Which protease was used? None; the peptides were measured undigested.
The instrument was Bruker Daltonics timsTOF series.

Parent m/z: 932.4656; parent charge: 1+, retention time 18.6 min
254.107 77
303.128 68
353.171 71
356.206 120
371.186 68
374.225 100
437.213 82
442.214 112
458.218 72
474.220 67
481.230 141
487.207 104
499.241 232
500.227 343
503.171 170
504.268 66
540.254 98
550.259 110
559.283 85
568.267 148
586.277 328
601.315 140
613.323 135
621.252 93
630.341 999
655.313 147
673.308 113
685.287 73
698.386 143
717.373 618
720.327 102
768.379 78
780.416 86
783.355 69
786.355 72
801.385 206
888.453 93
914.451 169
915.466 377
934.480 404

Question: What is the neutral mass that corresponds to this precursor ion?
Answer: 931.458 Da, calculated as (m/z − 1.00728) × 1.

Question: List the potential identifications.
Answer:
- SQSPSVSQL (confidence 0.99)

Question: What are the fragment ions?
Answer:
* 630.341 = y6
* 717.373 = y7
* 586.277 = b6
* 499.241 = internal PSVSQ
* 914.451 = precursor-H2O
* 568.267 = b6-H2O
* 613.323 = y6-NH3
* 673.308 = b7
* 487.207 = b5
* 783.355 = b8-H2O
* 371.186 = internal SPSV
* 303.128 = b3

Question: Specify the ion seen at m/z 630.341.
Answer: Assignment for m/z 630.341: y6, i.e. the last 6 residues (PSVSQL), charge 1+.